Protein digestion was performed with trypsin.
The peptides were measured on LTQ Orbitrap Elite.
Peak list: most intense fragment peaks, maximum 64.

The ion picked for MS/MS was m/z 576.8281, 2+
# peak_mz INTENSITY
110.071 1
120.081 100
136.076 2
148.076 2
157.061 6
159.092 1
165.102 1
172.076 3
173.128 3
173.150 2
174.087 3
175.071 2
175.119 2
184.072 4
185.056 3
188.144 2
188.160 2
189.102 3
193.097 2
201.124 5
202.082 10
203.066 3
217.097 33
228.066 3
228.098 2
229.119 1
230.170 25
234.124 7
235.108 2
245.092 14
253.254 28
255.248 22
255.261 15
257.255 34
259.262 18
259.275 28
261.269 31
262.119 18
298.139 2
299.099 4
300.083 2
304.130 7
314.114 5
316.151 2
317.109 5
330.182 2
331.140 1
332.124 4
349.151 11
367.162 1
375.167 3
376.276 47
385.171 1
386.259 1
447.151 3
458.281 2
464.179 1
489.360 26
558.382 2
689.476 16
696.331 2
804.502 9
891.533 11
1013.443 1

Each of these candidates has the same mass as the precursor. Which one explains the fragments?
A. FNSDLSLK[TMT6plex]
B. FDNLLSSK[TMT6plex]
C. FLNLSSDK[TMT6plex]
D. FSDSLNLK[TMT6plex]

A fits best. How many b and y ions does each candidate match? 8 for A, 1 for B, 1 for C and 3 for D.

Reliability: 0.98
Peaks accounted for: {"120.081": "imm. F", "173.128": "internal LS-CO", "174.087": "internal NS-CO", "175.071": "internal SD-CO", "184.072": "internal NS-H2O", "185.056": "internal SD-H2O", "201.124": "internal LS", "202.082": "internal NS", "203.066": "internal SD", "229.119": "internal DL", "230.170": "cleaved tag", "234.124": "a2", "245.092": "b2-NH3", "262.119": "b2", "298.139": "internal SDL-H2O", "299.099": "internal NSD-H2O", "316.151": "internal SDL", "317.109": "internal NSD", "331.140": "b3-H2O", "332.124": "b3-NH3", "349.151": "b3", "376.276": "y1", "447.151": "b4-NH3", "464.179": "b4", "489.360": "y2", "558.382": "y3-H2O", "689.476": "y4", "804.502": "y5", "891.533": "y6"}